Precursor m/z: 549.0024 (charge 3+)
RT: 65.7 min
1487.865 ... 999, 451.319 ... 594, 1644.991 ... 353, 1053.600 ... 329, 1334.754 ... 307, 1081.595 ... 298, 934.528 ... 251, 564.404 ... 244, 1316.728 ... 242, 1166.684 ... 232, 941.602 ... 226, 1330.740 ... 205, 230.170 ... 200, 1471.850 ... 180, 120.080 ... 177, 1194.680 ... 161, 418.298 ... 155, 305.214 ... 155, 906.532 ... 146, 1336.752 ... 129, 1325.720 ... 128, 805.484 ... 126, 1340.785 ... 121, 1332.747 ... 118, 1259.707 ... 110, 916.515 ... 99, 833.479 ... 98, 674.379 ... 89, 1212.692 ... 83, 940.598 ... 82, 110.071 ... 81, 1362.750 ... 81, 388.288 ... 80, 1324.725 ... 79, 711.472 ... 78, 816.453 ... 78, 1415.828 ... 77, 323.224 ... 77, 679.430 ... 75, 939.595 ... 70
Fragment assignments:
451.32 → y1 +K(+304.21)
564.40 → y2 +L
711.47 → y3 +F
833.48 → b5
934.53 → b6 +T
1081.60 → b7 +F
1194.68 → b8 +L
1166.68 → y8-H2O
674.38 → b3-NH3
816.45 → b5-NH3
916.52 → b6-H2O
805.48 → a5
906.53 → a6
1053.60 → a7
1644.99 → precursor
120.08 → Imm-F
305.21 → cleaved tag
Putative peptide: (+304.21)-RETAATFLK(+304.21)
Probability: 99%
Modifications: a TMTpro tag on the N-terminus and a TMTpro tag on K9 | Molecular formula: C62[13C]14H127N15[15N]4O20 | Calculated mass: 1643.9856 Da | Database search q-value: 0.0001 | Protein's organism: Mus musculus | Precursor neutral mass: 1643.985 Da

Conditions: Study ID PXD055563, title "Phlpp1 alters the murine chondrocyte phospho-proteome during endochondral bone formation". Organism of origin: Mus musculus. Recorded for this sample: material: chondrocytes; extract: total protein (unenriched); fraction: 12. Peptides were generated by digestion with trypsin. Measured on Orbitrap Fusion Lumos.